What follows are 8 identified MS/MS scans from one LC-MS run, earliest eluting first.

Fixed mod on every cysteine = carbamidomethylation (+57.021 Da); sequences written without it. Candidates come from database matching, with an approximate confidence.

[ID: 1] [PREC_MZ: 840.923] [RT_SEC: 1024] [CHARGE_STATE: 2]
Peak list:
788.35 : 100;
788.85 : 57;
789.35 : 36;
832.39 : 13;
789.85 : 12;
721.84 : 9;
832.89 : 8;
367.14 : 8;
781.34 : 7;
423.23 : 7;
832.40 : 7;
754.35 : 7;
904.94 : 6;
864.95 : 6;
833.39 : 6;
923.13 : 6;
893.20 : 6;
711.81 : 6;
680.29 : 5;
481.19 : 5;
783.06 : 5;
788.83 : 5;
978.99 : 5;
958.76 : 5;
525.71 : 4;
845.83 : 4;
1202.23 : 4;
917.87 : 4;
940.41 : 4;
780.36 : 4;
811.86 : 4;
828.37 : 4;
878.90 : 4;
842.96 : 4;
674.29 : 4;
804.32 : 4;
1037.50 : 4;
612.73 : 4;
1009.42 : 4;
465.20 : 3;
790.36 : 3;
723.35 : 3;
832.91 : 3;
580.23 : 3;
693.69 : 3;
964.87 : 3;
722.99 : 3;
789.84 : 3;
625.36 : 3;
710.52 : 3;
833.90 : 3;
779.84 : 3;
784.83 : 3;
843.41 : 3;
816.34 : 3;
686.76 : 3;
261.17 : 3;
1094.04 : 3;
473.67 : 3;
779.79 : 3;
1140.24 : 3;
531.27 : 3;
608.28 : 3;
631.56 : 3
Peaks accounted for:
mz,ion
423.23,y3 +YIK
721.84,y12++
367.14,b3 +THQ
481.19,b4 +N
680.29,b6 +AQ
781.34,b7 +T
832.89,precursor-NH3++
Peptide matches: {"THQNAQTYTNVYIK": "fairly high, 90%"}
Intensity explained: 11%

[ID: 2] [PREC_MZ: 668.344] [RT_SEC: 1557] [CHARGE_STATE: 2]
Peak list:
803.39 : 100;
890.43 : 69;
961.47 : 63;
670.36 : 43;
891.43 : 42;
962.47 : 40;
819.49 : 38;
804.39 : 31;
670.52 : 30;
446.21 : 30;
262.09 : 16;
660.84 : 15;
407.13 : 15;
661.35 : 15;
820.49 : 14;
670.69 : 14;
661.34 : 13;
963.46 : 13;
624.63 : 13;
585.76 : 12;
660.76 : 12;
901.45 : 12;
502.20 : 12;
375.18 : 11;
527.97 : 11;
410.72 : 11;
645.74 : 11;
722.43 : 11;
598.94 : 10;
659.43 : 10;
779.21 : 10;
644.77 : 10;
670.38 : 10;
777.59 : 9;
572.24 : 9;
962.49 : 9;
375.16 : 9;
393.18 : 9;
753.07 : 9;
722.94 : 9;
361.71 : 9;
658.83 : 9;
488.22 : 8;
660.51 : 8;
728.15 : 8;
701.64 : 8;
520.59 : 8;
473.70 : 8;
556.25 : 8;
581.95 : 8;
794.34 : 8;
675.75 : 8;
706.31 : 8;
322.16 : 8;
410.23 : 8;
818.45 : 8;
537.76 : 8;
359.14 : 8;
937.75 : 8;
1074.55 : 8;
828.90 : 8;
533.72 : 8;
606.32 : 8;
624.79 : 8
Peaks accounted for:
mz,ion
706.31,y6
803.39,y7 +P
890.43,y8 +S
961.47,y9 +A
1074.55,y10 +I
537.76,y10++
262.09,b2 +FN
375.18,b3 +I
446.21,b4 +A
901.45,b8-NH3
659.43,precursor-H2O++
804.39,y7 isotope
891.43,y8 isotope
962.47,y9 isotope
Peptide matches: {"FNIASPQCGTIK": "high, 99%"}
Intensity explained: 44%

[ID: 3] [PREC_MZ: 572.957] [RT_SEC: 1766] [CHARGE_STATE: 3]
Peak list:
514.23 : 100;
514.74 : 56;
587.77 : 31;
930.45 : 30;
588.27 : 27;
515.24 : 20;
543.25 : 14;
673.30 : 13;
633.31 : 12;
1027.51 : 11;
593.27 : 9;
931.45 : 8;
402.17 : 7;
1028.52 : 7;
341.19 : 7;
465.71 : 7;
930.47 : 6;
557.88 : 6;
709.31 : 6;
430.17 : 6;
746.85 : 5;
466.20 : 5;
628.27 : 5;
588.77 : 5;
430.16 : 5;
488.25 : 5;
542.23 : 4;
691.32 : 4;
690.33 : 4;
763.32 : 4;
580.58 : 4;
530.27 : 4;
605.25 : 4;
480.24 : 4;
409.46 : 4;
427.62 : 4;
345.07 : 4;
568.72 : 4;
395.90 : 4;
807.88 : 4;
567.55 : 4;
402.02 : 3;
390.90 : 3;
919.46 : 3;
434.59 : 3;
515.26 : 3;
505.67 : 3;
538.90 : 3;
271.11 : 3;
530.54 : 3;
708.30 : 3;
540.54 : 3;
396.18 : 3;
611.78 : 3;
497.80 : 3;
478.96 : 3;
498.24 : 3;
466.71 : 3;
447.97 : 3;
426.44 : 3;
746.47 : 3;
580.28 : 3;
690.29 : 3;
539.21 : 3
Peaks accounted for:
mz,ion
633.31,y4
930.45,y7 +PEA
465.71,y7++
1027.51,y8 +P
514.23,y8++
587.77,y9++ +F
430.17,b4
543.25,b5 +L
690.33,b6 +F
673.30,b6-NH3
1028.52,y8 isotope
Peptide matches: {"DSNLLFPPEASEK[GG]R": "fairly high, 90%"}
Intensity explained: 43%

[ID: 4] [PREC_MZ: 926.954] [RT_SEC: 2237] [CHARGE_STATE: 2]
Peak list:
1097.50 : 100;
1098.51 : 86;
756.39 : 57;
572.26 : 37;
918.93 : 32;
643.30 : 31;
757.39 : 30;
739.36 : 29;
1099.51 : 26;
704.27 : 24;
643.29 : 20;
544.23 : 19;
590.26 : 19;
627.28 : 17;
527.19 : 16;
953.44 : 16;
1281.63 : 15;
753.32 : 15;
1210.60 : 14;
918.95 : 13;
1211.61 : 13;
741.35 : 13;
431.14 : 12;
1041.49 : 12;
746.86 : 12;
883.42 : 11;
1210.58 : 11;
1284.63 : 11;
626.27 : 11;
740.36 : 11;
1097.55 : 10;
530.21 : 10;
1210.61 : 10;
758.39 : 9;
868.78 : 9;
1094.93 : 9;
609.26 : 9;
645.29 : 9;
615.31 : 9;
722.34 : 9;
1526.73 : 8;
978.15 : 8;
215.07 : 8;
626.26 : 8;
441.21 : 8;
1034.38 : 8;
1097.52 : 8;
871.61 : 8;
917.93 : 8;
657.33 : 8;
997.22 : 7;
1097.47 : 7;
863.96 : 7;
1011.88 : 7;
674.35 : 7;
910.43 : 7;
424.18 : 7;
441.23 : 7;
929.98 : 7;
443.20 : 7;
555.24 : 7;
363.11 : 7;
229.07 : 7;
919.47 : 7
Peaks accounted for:
mz,ion
590.26,y6
753.32,y7 +Y
953.44,y9 +SL
1097.50,y11 +GS
1210.60,y12 +I
1281.63,y13 +A
1526.73,y15 +NM
441.21,b4
572.26,b5 +M
643.30,b6 +A
756.39,b7 +I
424.18,b4-NH3
555.24,b5-NH3
626.27,b6-NH3
739.36,b7-NH3
883.42,b9-NH3
544.23,a5
615.31,a6
917.93,precursor-H2O++
918.93,precursor-NH3++
740.36,b7-NH3 isotope
757.39,b7 isotope
Peptide matches: {"VLNNMAIGSSLYDEAGAK": "fairly high, 90%"}
Intensity explained: 49%

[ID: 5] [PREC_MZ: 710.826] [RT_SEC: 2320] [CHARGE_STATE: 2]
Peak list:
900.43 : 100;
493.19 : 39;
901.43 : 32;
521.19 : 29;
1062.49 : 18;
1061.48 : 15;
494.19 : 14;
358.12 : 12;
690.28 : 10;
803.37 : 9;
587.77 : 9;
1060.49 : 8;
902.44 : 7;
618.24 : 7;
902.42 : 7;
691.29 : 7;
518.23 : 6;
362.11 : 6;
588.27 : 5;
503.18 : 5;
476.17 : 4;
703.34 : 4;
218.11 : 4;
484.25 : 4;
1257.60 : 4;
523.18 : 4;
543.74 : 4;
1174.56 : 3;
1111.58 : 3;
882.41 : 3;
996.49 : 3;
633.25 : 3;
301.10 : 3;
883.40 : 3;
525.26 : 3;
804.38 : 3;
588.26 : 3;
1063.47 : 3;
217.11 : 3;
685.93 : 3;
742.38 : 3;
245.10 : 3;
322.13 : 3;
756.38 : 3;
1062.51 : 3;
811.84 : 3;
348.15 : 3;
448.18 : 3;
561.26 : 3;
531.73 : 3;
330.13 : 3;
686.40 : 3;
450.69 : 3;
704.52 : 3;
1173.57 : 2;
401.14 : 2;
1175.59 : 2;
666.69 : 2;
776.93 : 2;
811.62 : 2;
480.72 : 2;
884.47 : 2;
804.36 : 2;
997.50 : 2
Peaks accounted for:
mz,ion
518.23,y4
633.25,y5 +D
690.28,y6 +G
803.37,y7 +L
900.43,y8 +P
450.69,y8++
543.74,y9++ +W
1257.60,y12 +GGG
521.19,b5
618.24,b6 +P
882.41,y8-H2O
503.18,b5-H2O
493.19,a5
703.34,a7
804.36,y7 isotope
901.43,y8 isotope
Peptide matches: {"YGGGWPLGDDLDR": "high, 99%"}
Intensity explained: 55%

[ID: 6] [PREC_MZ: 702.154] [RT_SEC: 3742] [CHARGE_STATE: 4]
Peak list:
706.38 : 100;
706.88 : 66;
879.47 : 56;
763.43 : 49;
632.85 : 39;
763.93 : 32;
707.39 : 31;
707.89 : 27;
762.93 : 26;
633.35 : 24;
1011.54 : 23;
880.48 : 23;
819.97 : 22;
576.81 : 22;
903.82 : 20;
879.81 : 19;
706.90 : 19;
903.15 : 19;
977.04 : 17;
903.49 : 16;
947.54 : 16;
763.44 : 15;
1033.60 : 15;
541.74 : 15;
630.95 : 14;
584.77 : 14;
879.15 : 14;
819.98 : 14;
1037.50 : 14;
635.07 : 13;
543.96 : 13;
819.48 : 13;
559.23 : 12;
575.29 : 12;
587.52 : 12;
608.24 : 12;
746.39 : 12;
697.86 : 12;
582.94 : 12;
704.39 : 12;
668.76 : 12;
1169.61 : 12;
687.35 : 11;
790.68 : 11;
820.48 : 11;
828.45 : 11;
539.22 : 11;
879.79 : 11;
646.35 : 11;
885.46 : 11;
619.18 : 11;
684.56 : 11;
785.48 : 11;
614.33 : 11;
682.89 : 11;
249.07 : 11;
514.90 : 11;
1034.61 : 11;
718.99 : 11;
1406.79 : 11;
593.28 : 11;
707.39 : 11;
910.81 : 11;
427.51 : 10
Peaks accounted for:
mz,ion
706.38,y11++
763.43,y12++ +L
977.04,y16++
1033.60,y17++ +L
879.47,y22+++
903.15,y23+++ +A
593.28,b6
427.51,b8++ +FL
828.45,b15++
885.46,b16++ +D
763.93,b20+++
575.29,b6-H2O
1037.50,b10-H2O
584.77,b11++ or y14+++
Peptide matches: {"VADAVHFLDSLLLFIDYSIRKNKK": "fairly high, 90%"}
Intensity explained: 32%

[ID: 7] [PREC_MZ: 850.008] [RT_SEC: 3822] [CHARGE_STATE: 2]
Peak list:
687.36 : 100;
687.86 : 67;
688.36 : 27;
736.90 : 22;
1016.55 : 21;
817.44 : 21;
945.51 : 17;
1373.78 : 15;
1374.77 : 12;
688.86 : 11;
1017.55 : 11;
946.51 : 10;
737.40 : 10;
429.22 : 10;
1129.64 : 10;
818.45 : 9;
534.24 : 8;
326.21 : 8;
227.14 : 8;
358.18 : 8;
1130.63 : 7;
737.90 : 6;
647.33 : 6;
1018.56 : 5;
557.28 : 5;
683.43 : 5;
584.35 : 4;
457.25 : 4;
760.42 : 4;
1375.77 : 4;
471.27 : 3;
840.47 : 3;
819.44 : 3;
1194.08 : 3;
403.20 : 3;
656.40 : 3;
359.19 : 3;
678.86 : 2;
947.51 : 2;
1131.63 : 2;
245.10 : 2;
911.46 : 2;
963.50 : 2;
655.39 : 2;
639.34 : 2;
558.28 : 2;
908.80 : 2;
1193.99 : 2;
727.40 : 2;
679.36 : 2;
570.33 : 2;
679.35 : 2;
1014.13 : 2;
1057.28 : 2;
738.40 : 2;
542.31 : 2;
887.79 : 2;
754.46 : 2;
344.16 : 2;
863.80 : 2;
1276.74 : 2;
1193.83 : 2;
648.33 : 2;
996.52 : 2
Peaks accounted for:
mz,ion
403.20,y3 +LDR
534.24,y4 +M
647.33,y5 +L
760.42,y6 +L
817.44,y7 +G
945.51,y8 +Q
1016.55,y9 +A
1129.64,y10 +L
1373.78,y12 +PF
687.36,y12++
736.90,y13++ +V
227.14,b2 +LL
326.21,b3 +V
570.33,b5 +PF
683.43,b6 +L
754.46,b7 +A
655.39,a6
911.46,a9
648.33,y5 isotope
818.45,y7 isotope
946.51,y8 isotope
1017.55,y9 isotope
1130.63,y10 isotope
1374.77,y12 isotope
Peptide matches: {"LLVPFLAQGLLMLDR": "high, 99%"}
Intensity explained: 58%

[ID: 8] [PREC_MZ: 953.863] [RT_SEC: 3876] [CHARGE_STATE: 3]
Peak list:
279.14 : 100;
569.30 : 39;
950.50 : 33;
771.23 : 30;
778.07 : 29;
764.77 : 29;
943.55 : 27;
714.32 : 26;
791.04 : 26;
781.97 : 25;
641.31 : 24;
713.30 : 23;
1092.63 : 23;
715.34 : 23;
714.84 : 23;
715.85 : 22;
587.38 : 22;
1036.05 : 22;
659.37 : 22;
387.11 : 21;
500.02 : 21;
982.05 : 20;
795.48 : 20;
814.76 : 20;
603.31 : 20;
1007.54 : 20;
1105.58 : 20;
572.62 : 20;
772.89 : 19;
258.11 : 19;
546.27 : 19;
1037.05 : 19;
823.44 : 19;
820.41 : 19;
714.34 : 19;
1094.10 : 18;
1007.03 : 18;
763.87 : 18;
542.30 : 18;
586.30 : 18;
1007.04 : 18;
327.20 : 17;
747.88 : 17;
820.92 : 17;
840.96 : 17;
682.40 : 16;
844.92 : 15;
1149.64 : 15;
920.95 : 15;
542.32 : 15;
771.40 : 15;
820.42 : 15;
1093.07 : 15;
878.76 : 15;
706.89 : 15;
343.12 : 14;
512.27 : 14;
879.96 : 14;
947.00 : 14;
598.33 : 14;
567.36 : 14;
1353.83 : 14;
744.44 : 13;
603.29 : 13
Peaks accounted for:
mz,ion
279.14,y2 +FL
567.36,b8++
714.32,b10++ +FF
771.23,b11++ +L
820.41,b12++ +V
950.50,b14++ +FL
1007.54,b15++ +I
1036.05,b16++ +G
546.27,y5-H2O
659.37,y6-H2O
Peptide matches: {"IWLACRFWFFLVFLIGILDGIFL": "fairly high, 90%"}
Intensity explained: 23%

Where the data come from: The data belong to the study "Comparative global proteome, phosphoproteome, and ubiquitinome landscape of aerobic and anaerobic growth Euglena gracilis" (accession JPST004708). Derived from Euglena gracilis. The sample: strain: NIES-48; material: cells; treatment: anaerobic (sealed, dark, no shaking, 2 days); medium: nitrogen-free modified Cramer-Myers medium pH 3.5; extract: K-epsilon-GG ubiquitin remnant peptide enrichment; method: timsTOF HT, 60 min gradient, DDA. Digestion of the proteins employed trypsin. The fragment scans are low resolution (about ±0.5 m/z).